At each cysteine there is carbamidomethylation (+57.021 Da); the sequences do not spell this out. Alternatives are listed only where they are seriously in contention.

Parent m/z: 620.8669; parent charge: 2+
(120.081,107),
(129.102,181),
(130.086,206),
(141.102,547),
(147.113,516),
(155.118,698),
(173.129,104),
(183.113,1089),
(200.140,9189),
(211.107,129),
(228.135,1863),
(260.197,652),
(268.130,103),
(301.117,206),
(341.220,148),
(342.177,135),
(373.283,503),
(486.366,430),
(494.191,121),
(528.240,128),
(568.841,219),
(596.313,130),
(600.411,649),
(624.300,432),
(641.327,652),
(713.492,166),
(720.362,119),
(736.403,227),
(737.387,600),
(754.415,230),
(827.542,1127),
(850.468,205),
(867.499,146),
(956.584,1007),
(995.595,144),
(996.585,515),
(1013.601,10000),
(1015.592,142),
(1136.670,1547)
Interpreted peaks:
  129.102 y1-H2O
  130.086 y1-NH3
  147.113 y1
  200.140 a2
  211.107 b2-NH3
  228.135 b2
  260.197 y2
  268.130 b3-NH3
  301.117 int GEN
  341.220 int LNL
  342.177 int NLN
  373.283 y3
  486.366 y4
  528.240 b5
  600.411 y5
  624.300 b6-NH3
  641.327 b6
  713.492 y6
  827.542 y7
  956.584 y8
  995.595 y9-H2O
  996.585 y9-NH3
  1013.601 y9
Call: NIGENLNLLLK
Reliability: confident, 99%
Other contenders: none close
Modified residues: none
Calculated monoisotopic mass: 1239.7187 Da
Precursor error: +0.5 ppm
Explained intensity: 82%
Source protein: Armadillo repeat-containing protein 6 homolog isoform X1 (LOC113499232, A0A7E5W454)
Location: 198-208
Observed mass: 1239.719 Da
Order taken from the database: N1-I2

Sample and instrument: The study's record names Spodoptera frugiperda and Trichoplusia ni. Sample details: strain: High Five; material: cells; extract: tryptic peptides, high pH reversed-phase prefractionated; method: MaxQuant Andromeda peak list, HCD FTMS. Digestion was done with trypsin. The peak lists were processed by MaxQuant, which moves fragments of known charge to their 1+ m/z.